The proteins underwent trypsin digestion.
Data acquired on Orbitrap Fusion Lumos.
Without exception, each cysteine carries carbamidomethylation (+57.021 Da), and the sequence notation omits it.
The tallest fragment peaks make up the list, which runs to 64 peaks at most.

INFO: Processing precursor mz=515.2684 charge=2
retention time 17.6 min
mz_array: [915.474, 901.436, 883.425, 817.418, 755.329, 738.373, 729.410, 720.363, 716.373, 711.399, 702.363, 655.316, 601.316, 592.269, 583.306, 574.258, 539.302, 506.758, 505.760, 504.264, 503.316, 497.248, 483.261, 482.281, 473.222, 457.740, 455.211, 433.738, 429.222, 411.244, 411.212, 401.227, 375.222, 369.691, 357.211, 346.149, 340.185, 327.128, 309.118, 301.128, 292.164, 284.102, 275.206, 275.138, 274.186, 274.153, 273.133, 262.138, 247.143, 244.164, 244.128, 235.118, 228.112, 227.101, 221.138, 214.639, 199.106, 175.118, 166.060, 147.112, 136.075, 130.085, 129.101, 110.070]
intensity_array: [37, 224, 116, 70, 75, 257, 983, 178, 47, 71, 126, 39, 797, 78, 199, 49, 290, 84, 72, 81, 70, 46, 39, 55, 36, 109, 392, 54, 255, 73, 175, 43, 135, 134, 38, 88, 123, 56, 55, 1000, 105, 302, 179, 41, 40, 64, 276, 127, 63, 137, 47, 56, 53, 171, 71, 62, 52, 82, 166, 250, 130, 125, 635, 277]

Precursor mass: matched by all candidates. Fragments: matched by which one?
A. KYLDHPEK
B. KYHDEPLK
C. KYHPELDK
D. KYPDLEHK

C fits best. Matching b and y ions: 6 for A, 8 for B, 12 for C and 6 for D.

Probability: 99%
Matched peaks:
* 110.070 = H immonium
* 129.101 = y1-18
* 130.085 = y1-17
* 136.075 = Y immonium
* 147.112 = y1
* 244.128 = y2-18
* 262.138 = y2
* 274.153 = b2-18
* 275.138 = b2-17
* 292.164 = b2
* 340.185 = int PEL
* 357.211 = y3-18
* 369.691 = y6^2+
* 375.222 = y3
* 401.227 = a3
* 411.212 = b3-18
* 429.222 = b3
* 455.211 = int PELD
* 504.264 = y4
* 506.758 = precursor-17^2+
* 583.306 = y5-18
* 601.316 = y5
* 655.316 = b5
* 720.363 = y6-18
* 738.373 = y6
* 883.425 = b7
* 901.436 = y7